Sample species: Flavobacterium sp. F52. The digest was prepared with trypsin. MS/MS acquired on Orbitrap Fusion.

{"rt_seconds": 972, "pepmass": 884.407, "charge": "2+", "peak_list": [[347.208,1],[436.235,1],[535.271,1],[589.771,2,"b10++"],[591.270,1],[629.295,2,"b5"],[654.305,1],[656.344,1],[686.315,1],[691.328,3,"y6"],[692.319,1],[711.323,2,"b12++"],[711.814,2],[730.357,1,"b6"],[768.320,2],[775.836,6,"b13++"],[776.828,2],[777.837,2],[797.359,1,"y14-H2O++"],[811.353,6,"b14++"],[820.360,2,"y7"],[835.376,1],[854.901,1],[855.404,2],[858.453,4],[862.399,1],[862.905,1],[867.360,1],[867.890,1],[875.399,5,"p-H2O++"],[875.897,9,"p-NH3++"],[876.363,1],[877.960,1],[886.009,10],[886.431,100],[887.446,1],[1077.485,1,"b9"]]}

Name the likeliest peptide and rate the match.
RFMGHTFAETQDEAK
Probability correct: 99%

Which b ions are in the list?
b5, b6, b9, b10, b12, b13 and b14.

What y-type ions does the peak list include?
y6 and y7.

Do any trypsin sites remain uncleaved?
1 missed, following R1.